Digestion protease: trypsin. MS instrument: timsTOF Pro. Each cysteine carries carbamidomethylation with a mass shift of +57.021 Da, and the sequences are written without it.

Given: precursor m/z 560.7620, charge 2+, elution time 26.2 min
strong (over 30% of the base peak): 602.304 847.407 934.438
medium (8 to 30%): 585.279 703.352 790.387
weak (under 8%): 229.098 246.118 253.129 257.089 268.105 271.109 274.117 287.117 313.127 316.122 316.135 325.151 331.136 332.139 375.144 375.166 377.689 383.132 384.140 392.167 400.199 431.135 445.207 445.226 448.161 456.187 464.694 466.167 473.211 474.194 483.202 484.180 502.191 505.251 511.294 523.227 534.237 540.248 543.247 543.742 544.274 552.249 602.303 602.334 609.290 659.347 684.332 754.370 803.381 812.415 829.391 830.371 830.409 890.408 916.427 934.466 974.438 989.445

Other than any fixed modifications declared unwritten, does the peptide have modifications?
Negative.

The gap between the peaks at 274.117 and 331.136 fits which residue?
The difference is 57.019, which corresponds to glycine (G), residue mass 57.021.

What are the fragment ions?
a2 246.12 | b2 274.12 | b3-18 313.13 | b3 331.14 | y3-17 375.14 | y3 392.17 | y4 505.25 | p-17^2 552.25 | y5-17 585.28 | y5 602.30 | y6 703.35 | y7 790.39 | y8-18 829.39 | y8-17 830.37 | y8 847.41 | y9-18 916.43 | y9 934.44

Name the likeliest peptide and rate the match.
WSGSTPICGR - confident